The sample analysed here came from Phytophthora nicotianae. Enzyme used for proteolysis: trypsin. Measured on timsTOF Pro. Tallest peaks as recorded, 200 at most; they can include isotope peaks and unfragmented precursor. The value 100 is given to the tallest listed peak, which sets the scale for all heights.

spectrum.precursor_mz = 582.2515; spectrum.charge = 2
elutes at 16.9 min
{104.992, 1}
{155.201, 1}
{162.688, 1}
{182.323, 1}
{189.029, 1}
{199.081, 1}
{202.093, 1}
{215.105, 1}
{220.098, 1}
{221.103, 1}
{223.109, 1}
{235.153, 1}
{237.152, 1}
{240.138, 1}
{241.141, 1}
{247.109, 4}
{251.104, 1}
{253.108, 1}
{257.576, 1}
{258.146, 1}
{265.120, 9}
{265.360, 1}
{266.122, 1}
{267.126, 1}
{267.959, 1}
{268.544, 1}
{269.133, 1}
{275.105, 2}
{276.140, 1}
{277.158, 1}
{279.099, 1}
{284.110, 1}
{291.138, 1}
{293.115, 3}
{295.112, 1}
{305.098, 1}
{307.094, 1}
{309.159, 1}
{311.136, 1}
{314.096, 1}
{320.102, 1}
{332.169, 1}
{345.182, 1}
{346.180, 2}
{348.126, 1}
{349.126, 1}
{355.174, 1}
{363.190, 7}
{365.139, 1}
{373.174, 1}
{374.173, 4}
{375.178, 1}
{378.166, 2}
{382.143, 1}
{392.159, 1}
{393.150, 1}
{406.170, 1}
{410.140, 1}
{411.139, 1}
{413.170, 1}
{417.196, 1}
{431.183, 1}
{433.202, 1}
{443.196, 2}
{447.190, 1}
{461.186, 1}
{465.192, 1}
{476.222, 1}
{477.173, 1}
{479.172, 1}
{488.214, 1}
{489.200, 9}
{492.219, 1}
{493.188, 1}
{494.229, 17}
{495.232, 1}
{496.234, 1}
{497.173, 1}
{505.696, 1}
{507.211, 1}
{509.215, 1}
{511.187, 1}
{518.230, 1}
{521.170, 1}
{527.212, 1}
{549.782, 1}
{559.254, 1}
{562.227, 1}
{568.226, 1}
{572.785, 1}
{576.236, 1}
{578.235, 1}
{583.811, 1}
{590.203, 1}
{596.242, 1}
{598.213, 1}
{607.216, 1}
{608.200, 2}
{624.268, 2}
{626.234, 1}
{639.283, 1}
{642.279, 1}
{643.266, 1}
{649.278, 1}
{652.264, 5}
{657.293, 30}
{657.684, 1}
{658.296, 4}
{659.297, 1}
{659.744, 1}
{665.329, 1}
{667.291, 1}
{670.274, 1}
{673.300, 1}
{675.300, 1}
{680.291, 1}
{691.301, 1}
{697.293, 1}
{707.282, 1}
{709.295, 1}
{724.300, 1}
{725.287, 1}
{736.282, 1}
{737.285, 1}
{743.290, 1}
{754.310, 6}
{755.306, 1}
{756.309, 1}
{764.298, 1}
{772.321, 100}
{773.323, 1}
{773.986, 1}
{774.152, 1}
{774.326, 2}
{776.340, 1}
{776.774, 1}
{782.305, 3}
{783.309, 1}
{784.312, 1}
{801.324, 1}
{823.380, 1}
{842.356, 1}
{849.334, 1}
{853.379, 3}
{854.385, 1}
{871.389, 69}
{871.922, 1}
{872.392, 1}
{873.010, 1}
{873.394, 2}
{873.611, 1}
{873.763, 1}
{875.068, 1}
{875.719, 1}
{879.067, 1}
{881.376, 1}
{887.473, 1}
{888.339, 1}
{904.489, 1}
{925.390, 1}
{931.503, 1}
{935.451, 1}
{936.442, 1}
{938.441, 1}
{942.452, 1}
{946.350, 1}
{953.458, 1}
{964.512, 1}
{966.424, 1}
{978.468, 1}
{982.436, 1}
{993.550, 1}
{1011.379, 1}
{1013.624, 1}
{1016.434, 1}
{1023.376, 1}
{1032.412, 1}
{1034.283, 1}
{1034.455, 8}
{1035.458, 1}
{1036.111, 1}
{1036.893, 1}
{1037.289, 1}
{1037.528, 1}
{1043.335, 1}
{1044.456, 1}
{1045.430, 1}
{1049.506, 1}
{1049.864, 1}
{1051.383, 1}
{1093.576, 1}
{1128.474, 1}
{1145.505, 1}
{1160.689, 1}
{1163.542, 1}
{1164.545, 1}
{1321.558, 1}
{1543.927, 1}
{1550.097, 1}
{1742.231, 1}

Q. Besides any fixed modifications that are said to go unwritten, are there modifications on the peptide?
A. No, none to report.

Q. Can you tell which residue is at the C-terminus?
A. Lysine, written K.

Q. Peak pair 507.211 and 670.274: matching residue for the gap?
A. It works out to 163.063, which fits tyrosine (Y) (residue mass 163.063).

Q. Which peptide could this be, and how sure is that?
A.
- EYVDYMSEK (confident, 99%)

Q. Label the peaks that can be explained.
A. internal-VD = 215.105, internal-DY-CO = 251.104, y2-H2O = 258.146, a2 = 265.120, a2 M+1 = 266.122, a2 M+2 = 267.126, b2-H2O = 275.105, internal-DY = 279.099, b2 = 293.115, internal-YM = 295.112, y3-H2O = 345.182, internal-MSE = 348.126, y3 = 363.190, b3-H2O = 374.173, b3-H2O M+1 = 375.178, internal-YVD = 378.166, internal-YMS = 382.143, internal-DYM = 410.140, y4-H2O = 476.222, b4-H2O = 489.200, y4 = 494.229, y4 M+1 = 495.232, y4 M+2 = 496.234, internal-DYMS = 497.173, b4 = 507.211, y8-NH3^2 = 509.215, internal-YMSE = 511.187, y5-H2O = 639.283, a5 = 642.279, b5-H2O = 652.264, y5 = 657.293, y5 M+1 = 658.296, y5 M+2 = 659.297, b5 = 670.274, y6-H2O = 754.310, y6 = 772.321, y6 M+1 = 773.323, y7-H2O = 853.379, y7-H2O M+1 = 854.385, y7 = 871.389, y7 M+1 = 872.392, y8-H2O = 1016.434, y8 = 1034.455, y8 M+1 = 1035.458

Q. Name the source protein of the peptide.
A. GrxB family glutaredoxin (L917_12925, W2KS33), residues 233 to 241 (not unique: other genes encoding it, 2).

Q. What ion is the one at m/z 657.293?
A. The identity of the m/z 657.293 peak is y5: the last 5 residues (YMSEK), charge 1+.

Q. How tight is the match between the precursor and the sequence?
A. The error is +2.8 ppm relative to the theoretical m/z of 582.2499.

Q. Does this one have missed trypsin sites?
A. Zero missed sites.